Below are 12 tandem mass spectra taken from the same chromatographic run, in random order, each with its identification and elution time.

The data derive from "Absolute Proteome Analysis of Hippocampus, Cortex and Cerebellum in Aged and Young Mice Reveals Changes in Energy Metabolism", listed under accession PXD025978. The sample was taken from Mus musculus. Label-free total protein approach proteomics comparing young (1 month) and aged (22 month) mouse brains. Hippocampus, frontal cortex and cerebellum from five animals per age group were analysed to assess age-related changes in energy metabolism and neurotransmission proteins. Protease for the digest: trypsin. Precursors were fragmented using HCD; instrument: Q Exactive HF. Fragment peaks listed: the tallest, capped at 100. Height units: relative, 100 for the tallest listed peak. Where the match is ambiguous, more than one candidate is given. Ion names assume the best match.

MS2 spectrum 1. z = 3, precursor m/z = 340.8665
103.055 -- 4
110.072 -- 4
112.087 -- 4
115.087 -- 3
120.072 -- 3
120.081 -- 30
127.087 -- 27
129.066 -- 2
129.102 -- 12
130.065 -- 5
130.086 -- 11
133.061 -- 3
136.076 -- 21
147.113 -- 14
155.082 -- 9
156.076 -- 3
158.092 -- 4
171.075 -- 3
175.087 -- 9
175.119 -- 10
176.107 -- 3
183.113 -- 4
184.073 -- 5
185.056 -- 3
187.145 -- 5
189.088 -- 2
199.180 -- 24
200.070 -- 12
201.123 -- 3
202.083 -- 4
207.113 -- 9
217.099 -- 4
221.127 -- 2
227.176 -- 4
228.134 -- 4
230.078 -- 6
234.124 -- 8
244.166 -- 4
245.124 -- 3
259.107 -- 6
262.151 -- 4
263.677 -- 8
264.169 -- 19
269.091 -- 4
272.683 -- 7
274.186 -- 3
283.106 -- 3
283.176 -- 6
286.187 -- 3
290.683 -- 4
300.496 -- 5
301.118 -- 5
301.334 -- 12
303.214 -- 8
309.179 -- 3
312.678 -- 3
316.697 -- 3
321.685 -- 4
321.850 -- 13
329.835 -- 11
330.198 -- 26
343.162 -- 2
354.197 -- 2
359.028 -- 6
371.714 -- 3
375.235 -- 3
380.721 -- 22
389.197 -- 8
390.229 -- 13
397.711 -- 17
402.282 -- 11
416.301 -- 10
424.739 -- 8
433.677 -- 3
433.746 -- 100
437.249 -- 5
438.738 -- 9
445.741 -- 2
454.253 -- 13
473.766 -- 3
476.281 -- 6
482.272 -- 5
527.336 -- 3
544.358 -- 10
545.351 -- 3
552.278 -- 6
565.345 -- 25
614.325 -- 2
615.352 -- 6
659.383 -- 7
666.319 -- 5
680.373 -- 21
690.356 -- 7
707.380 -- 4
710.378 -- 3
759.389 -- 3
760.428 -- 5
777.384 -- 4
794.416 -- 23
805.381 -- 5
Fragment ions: imm(R-NH3) (112.087); y1-H2O (129.102); y1-NH3 (130.086); imm(Y) (136.076); y1 (147.113); a2 (199.180); b2 (227.176); y4++ (283.176); y2-NH3 (286.187); y2 (303.214); internal-IND (343.162); y6-NH3++ (389.197); y6++ (397.711); y3 (402.282); y7-NH3++ (445.741); y7++ (454.253); y4 (565.345); y5 (680.373); y6-NH3 (777.384); y6 (794.416)
Best candidate: LINDYVRK
Estimated probability: 0.99
tR = 32.5 min

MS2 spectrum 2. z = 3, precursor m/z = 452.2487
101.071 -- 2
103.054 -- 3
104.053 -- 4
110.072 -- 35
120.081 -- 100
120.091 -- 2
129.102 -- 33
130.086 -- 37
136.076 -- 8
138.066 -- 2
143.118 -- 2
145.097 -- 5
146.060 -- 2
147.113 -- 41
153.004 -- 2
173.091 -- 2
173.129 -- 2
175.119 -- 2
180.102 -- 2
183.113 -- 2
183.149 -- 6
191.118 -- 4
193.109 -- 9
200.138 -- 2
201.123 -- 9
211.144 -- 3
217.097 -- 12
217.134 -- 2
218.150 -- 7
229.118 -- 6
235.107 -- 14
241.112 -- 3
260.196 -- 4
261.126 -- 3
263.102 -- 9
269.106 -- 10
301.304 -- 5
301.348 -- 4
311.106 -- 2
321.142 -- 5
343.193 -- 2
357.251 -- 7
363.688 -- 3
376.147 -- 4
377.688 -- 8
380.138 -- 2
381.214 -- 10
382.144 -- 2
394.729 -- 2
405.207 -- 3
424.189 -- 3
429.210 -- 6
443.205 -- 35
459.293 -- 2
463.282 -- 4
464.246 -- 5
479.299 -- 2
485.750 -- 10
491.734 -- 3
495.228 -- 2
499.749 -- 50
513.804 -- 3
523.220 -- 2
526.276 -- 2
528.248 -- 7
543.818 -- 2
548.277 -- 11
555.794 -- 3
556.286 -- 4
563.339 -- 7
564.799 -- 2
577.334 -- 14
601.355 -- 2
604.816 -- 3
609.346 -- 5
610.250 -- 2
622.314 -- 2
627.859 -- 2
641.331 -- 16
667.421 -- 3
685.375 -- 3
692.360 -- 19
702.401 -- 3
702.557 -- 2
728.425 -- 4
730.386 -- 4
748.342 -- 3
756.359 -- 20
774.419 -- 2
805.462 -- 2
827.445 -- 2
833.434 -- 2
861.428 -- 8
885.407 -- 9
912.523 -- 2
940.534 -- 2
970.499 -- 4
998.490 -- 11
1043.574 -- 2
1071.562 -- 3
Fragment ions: imm(M) (104.053); imm(H) (110.072); y1-H2O (129.102); y1-NH3 (130.086); y1 (147.113); a2 (241.112); y2 (260.196); b2 (269.106); b5++ (321.142); y3 (357.251); b6++ (377.688); b3-H2O (380.138); b7++ (443.205); y8++ (479.299); b8++ (499.749); y9++ (543.818); b9++ (548.277); b10++ (604.816); y10++ (609.346); b7 (885.407); a8 (970.499); b8 (998.490)
Best candidate: HMESRIMIPLK
Estimated probability: 0.99
tR = 55.6 min

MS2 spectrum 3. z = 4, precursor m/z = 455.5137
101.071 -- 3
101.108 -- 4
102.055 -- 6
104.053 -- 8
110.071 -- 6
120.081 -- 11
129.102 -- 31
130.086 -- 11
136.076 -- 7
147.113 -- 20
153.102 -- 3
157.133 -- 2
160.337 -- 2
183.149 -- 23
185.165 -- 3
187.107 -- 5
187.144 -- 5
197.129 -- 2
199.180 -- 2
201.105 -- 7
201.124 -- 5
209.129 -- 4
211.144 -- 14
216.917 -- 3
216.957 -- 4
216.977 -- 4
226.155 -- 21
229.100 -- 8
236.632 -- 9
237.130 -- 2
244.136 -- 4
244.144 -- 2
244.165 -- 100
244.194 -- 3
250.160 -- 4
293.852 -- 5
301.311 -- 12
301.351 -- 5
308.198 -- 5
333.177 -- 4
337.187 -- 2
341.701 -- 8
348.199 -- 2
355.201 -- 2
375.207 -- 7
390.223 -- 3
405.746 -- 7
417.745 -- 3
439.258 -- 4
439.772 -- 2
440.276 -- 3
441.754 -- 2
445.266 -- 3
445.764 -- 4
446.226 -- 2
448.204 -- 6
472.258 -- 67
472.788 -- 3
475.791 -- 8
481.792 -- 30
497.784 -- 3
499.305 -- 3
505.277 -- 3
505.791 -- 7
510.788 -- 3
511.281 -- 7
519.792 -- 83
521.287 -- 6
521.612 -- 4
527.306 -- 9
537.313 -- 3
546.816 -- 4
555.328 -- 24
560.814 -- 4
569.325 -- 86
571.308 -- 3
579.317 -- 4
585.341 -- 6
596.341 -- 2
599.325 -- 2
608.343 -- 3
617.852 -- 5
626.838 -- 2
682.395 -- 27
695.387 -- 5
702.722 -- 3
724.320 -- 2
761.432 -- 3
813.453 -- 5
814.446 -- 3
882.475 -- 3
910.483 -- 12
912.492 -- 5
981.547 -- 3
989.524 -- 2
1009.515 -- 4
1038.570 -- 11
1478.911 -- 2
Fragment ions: a1 (101.108); imm(E) (102.055); imm(M) (104.053); y1-H2O (129.102); y1-NH3 (130.086); y1 (147.113); internal-PL-CO (183.149); internal-VP (197.129); internal-PM-CO (201.105); b2-NH3 (209.129); internal-PL (211.144); b2 (226.155); internal-PM (229.100); y4++ (236.632); y2 (244.165); internal-PLP (308.198); b3-H2O (337.187); y6++ (341.701); b3 (355.201); y3 (375.207); b7++ (405.746); b8-H2O++ (445.266); y4 (472.258); y9++ (505.277); b9-H2O++ (510.788); b9-NH3++ (511.281); b9++ (519.792); b10-NH3++ (560.814); b10++ (569.325); y5 (585.341); b11++ (617.852); y6 (682.395); b9 (1038.570)
Best candidate: KPELVRSPMVPLPMPK
Estimated probability: 0.99
tR = 75.7 min

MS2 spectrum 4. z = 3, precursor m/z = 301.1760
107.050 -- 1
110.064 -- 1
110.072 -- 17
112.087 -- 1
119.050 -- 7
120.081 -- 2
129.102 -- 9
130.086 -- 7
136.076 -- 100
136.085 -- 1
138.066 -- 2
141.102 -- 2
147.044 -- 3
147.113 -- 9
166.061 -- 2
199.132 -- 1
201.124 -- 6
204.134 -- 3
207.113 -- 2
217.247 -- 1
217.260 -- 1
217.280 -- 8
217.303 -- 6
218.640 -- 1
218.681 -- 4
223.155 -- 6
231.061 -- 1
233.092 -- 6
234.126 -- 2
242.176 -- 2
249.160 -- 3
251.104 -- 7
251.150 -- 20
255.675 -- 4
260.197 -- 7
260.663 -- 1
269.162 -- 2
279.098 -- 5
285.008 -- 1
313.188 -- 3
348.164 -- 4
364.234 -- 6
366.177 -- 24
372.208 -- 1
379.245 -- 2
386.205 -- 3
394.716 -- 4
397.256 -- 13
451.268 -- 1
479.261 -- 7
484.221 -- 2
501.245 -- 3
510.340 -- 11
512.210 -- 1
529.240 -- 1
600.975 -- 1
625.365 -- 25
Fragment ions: imm(H) (110.072); y1-H2O (129.102); y1-NH3 (130.086); imm(Y) (136.076); y1 (147.113); y3++ (199.132); internal-LH-CO (223.155); a2 (249.160); internal-YD-CO (251.104); internal-LH (251.150); y4++ (255.675); y2 (260.197); internal-YD (279.098); y5++ (313.188); internal-LHL (364.234); internal-DLH (366.177); y3-H2O (379.245); y6-NH3++ (386.205); y6++ (394.716); y3 (397.256); internal-DLHL (479.261); y4 (510.340); internal-YDLH (529.240); y5 (625.365)
Best candidate: LYDLHLK
Estimated probability: 0.99
tR = 50.6 min

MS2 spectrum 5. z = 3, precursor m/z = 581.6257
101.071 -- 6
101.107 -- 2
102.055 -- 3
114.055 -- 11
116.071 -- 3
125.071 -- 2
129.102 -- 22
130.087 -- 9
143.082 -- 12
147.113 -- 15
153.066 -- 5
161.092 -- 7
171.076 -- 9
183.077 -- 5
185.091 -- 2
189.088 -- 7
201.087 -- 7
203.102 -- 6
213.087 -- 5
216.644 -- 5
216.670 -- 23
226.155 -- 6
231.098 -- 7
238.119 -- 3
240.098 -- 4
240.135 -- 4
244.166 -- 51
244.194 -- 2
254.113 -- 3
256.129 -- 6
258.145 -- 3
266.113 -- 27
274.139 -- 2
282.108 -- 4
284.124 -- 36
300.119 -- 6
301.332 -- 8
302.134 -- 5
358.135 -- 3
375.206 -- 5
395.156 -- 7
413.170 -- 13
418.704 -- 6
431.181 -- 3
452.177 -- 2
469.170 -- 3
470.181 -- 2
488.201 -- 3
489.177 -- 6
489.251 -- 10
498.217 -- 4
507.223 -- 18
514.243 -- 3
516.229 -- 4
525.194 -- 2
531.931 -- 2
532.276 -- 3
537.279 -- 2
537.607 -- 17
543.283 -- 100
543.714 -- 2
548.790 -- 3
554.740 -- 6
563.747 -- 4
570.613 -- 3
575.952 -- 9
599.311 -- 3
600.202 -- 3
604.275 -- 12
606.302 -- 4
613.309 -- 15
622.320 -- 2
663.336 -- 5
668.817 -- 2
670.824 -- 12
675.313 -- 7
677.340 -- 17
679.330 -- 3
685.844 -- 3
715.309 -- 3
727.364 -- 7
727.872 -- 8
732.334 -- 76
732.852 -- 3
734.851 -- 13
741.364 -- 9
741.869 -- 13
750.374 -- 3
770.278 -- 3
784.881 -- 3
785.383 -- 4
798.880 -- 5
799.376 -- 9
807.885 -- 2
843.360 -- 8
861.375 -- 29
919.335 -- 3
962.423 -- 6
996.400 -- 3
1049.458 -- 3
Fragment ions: imm(Q) (101.071); imm(K) (101.107); imm(E) (102.055); y1-H2O (129.102); y1-NH3 (130.087); y1 (147.113); a2 (185.091); b2 (213.087); a3 (256.129); y2-NH3 (258.145); b3-H2O (266.113); b3 (284.124); b9++ (514.243); y4 (532.276); y14+++ (543.283); precursor-NH3+++ (575.952); b11++ (606.302); b12++ (670.824); b13++ (734.851); b14++ (798.880); b14++ iso1 (799.376)
Best candidate: DPARECAQRIAEQQK
Estimated probability: 0.98
tR = 37.5 min

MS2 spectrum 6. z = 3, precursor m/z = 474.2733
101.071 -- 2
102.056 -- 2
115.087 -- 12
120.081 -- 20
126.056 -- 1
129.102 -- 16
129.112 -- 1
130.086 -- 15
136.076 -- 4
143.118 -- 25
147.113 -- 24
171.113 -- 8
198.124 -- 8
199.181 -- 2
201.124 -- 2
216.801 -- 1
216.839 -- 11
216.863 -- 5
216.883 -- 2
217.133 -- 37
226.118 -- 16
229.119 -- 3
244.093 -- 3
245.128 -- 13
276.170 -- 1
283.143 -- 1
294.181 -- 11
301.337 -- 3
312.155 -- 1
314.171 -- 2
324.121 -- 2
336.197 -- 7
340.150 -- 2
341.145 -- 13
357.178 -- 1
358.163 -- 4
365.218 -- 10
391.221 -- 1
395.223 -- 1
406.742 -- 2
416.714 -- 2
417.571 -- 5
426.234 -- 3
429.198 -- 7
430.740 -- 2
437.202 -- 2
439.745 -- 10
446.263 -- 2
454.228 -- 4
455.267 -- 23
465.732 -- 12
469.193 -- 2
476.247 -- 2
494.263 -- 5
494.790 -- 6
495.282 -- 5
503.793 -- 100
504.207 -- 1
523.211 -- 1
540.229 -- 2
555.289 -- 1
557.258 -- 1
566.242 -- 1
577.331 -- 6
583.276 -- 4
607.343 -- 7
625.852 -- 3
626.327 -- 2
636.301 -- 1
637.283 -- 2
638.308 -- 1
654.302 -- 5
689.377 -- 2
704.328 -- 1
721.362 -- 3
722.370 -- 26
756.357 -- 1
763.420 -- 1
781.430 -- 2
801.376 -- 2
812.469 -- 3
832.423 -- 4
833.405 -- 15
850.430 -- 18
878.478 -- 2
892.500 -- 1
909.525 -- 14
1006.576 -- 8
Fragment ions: imm(F) (120.081); y1-H2O (129.102); imm(R) (129.112); y1-NH3 (130.086); a2 (143.118); y1 (147.113); b2 (171.113); y2-NH3 (201.124); internal-PF-CO (217.133); internal-PF (245.128); y7++ (406.742); y11+++ (417.571); y8-H2O++ (446.263); y8++ (455.267); y9-H2O++ (494.790); y9-NH3++ (495.282); y9++ (503.793); y10++ (577.331); y11++ (625.852); y7 (812.469); y8-NH3 (892.500); y8 (909.525); y9 (1006.576)
Best candidate: AVPFPPSHRLTAK
Estimated probability: 0.99
tR = 42.4 min

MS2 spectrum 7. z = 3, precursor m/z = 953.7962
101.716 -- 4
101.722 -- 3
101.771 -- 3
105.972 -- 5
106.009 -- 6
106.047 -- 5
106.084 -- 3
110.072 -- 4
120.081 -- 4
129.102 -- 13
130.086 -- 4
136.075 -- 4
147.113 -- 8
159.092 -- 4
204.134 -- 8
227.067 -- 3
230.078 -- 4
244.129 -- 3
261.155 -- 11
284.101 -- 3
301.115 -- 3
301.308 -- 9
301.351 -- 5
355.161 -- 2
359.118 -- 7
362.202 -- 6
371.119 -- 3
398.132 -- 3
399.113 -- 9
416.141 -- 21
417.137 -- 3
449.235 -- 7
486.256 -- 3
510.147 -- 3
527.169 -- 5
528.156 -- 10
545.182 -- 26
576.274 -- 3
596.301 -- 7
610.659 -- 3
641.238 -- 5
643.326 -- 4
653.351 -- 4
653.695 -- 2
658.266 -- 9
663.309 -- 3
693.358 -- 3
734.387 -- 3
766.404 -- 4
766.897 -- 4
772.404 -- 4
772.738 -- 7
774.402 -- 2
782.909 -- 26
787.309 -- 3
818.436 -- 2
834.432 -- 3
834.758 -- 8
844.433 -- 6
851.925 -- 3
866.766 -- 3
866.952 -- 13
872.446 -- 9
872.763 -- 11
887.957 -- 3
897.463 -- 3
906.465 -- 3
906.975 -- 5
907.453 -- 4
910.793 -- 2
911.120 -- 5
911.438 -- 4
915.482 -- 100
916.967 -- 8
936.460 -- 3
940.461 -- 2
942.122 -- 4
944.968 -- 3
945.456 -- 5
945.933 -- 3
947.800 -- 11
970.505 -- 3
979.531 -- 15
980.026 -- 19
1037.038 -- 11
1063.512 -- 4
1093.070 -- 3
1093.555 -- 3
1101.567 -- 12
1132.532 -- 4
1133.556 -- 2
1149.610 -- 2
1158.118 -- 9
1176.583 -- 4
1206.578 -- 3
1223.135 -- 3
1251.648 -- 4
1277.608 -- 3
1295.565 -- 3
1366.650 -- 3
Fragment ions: imm(F) (120.081); y1-H2O (129.102); y1-NH3 (130.086); y1 (147.113); y2 (204.134); b2-H2O (227.067); internal-DN (230.078); y3-NH3 (244.129); y3 (261.155); internal-NGE (301.115); b3 (359.118); y4 (362.202); b4-H2O (398.132); b4-NH3 (399.113); b4 (416.141); y5 (449.235); internal-LEDK (486.256); b5-H2O (527.169); b5-NH3 (528.156); b5 (545.182); y6 (596.301); b6-NH3 (641.238); b6 (658.266); y14++ (734.387); y15-NH3++ (774.402); y15++ (782.909); b7 (787.309); y16++ (818.436); y24+++ (834.432); y17++ (866.952); y25+++ (872.446); y9 (897.463); y18-H2O++ (906.465); y18-NH3++ (906.975); y18++ (915.482); precursor-H2O+++ (947.800); y19++ (979.531); y19++ iso1 (980.026); y20++ (1037.038); y21++ (1101.567); b21++ (1132.532); y22++ (1158.118); b12 (1295.565)
Best candidate: [Acetyl]-SDNGELEDKPPAPPVRMSSTIFSTGGK
Estimated probability: 0.99
tR = 83.3 min

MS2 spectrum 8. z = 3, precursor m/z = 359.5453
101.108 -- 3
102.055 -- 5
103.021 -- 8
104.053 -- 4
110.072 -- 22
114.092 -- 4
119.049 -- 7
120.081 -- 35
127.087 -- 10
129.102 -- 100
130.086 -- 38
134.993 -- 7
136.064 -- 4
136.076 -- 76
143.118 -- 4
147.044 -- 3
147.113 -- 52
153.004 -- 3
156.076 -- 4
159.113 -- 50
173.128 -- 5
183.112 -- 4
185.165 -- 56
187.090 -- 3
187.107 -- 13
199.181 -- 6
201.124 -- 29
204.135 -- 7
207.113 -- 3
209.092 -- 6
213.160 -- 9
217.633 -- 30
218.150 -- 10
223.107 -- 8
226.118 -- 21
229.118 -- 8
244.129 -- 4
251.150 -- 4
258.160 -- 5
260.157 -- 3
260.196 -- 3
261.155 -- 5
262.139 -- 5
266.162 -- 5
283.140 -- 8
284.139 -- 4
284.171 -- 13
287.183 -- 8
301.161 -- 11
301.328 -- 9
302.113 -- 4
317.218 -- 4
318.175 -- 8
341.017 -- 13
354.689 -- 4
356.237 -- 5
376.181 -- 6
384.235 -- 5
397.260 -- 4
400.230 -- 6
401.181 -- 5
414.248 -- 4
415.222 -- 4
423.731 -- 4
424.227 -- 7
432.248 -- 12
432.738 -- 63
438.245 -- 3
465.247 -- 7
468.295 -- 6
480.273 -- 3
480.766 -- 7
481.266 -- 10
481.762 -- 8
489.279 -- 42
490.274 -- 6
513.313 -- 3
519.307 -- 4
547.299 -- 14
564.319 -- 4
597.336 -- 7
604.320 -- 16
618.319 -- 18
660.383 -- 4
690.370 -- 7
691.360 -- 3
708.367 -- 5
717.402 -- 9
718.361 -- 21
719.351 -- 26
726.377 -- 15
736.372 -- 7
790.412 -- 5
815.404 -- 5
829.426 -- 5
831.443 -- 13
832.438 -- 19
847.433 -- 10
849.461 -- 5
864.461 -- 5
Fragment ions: imm(K) (101.108); imm(F) (120.081); y1-H2O (129.102); y1-NH3 (130.086); y1 (147.113); a2 (185.165); b2 (213.160); y2-NH3 (244.129); y2 (261.155); internal-GSR (301.161); y3 (318.175); b8-NH3++ (400.230); internal-LGSR (414.248); y8-H2O++ (423.731); y8-NH3++ (424.227); y8++ (432.738); y4 (465.247); y9-H2O++ (480.273); y9-NH3++ (480.766); y9++ (489.279); internal-SRVF (490.274); b5 (513.313); y5 (564.319); y7-NH3 (790.412); y8-NH3 (847.433); y8 (864.461)
Best candidate: VLGSRVFGNK
Estimated probability: 0.99
tR = 36.5 min

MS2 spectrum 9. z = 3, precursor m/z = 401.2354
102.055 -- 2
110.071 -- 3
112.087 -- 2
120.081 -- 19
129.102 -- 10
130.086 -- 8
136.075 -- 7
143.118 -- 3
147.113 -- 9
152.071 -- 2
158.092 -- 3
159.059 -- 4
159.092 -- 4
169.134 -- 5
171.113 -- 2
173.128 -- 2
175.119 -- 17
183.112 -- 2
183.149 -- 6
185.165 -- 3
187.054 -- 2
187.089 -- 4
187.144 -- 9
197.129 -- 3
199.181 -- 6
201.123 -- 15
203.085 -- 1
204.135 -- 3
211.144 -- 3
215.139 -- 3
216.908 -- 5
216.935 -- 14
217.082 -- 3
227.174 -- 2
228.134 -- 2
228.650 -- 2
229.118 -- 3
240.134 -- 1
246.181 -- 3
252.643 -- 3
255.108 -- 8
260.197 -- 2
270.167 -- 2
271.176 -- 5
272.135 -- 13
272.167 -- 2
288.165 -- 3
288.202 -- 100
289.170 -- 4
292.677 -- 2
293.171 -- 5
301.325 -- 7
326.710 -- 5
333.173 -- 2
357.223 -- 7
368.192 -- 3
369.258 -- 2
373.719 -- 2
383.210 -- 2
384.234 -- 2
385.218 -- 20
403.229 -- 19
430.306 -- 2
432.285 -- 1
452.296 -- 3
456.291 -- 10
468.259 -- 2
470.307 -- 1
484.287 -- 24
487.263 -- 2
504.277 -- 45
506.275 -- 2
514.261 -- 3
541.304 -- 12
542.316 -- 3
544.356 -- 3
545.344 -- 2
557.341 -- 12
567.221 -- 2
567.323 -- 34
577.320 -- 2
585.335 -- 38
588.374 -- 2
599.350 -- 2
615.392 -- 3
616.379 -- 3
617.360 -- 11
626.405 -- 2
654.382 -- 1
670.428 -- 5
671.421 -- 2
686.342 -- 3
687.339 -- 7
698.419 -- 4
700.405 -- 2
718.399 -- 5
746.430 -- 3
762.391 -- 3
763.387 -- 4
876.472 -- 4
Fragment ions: imm(R-NH3) (112.087); y1-NH3 (158.092); internal-VT-CO (173.128); y1 (175.119); internal-VT-H2O (183.112); internal-TI-CO (187.144); internal-TI-H2O (197.129); internal-VT (201.123); internal-TI (215.139); internal-TD (217.082); internal-DL (229.118); y4++ (252.643); b2-NH3 (255.108); y2-NH3 (271.176); b2 (272.135); y2 (288.202); b5++ (293.171); a3 (357.223); b3-NH3 (368.192); internal-RIV (369.258); b3 (385.218); y3 (403.229); a4 (456.291); internal-RIVT (470.307); b4 (484.287); y4 (504.277); a5 (557.341); b5-H2O (567.323); b5 (585.335); y5-H2O (599.350); y5 (617.360); a6 (670.428); b6 (698.419)
Best candidate: DRIVTITDLR
Estimated probability: 0.99
tR = 60.9 min

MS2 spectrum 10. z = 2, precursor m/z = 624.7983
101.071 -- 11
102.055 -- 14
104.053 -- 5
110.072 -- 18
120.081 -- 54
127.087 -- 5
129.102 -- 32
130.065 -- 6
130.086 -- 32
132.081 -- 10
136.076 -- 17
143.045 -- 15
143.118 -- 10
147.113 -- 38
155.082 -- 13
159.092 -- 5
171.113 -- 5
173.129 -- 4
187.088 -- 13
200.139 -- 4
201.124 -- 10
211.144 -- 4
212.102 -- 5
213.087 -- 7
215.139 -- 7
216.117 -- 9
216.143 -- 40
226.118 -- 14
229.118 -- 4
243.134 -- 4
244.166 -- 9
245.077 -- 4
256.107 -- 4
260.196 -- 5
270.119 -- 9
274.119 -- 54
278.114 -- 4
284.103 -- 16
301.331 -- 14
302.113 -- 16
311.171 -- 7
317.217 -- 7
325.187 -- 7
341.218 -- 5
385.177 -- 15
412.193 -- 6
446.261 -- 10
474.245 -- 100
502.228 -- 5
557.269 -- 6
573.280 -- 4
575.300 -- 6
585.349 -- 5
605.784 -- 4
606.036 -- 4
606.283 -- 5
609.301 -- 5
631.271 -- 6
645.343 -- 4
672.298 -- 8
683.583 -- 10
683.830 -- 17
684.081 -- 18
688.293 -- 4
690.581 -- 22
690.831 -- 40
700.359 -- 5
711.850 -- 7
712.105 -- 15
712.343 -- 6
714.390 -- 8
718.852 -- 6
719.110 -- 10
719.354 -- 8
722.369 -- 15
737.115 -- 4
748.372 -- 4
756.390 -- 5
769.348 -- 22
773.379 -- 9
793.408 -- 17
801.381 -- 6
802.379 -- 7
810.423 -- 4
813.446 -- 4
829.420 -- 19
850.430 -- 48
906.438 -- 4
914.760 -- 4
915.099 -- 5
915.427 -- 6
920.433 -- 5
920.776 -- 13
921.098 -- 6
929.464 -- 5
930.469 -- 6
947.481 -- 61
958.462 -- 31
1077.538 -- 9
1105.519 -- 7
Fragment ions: imm(E) (102.055); imm(F) (120.081); y1-H2O (129.102); y1-NH3 (130.086); y1 (147.113); imm(W) (159.092); internal-PGA (226.118); y2 (260.196); a2 (274.119); b2-H2O (284.103); b2 (302.113); y3 (317.217); y4 (446.261); y9++ (474.245); internal-PGAFE (502.228); y5 (575.300); internal-PGAFEE (631.271); y6 (722.369); y7 (793.408); y8 (850.430); y9-H2O (929.464); y9 (947.481)
Best candidate: DWPGAFEEGLK
Estimated probability: 0.99
tR = 83.6 min

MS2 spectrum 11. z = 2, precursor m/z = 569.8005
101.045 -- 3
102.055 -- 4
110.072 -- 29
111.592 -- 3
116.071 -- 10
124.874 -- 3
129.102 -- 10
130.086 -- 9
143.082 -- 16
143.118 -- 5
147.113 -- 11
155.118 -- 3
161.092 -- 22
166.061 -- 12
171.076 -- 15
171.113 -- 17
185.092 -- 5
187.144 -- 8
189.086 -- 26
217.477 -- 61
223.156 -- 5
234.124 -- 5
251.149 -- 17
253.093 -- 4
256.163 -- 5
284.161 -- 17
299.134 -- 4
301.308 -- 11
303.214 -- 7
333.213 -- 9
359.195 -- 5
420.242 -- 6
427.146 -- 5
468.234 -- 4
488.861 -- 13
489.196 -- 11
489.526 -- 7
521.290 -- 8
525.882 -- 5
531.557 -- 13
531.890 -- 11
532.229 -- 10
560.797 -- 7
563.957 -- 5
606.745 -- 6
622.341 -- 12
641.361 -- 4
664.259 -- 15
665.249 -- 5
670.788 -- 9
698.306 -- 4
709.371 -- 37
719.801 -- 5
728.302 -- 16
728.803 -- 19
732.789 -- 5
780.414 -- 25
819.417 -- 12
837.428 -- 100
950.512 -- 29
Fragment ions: y1-H2O (129.102); y1-NH3 (130.086); internal-LG-CO (143.118); y1 (147.113); a2 (161.092); b2-H2O (171.076); internal-LG (171.113); b2 (189.086); b3-H2O (284.161); y3 (333.213); b4 (359.195); y4 (420.242); y5 (521.290); precursor-H2O++ (560.797); y6 (622.341); y7 (709.371); y8 (780.414); y9-H2O (819.417); y9 (837.428); y10 (950.512)
Best candidate: STLGASTTSSVK
Estimated probability: 0.99
tR = 26.1 min

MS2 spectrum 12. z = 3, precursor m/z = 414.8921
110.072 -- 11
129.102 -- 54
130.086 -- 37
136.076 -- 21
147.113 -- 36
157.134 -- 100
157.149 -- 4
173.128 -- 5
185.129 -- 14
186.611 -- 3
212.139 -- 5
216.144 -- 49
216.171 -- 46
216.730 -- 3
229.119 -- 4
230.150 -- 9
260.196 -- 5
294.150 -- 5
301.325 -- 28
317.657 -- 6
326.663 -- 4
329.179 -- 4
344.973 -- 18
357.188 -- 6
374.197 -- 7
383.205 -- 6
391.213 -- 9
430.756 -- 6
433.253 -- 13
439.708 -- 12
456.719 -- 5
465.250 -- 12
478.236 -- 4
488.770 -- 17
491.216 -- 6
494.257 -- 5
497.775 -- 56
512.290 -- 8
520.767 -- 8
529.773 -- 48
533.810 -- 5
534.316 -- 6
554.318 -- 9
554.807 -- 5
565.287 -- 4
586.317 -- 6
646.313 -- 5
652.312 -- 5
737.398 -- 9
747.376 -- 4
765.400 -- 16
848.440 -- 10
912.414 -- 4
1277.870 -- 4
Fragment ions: imm(H) (110.072); y1-H2O (129.102); y1-NH3 (130.086); y1 (147.113); a2 (157.134); b2 (185.129); y2-CH4SO (230.150); y2 (294.150); internal-EAR (357.188); y10+++ (391.213); y8-CH4SO++ (433.253); y8++ (465.250); y4 (494.257); y9-CH4SO++ (497.775); y9-H2O++ (520.767); y9++ (529.773); y10-CH4SO++ (554.318); y10++ (586.317)
Best candidate: AIEARHASLM[Oxidation]K
Estimated probability: 0.99
tR = 22.3 min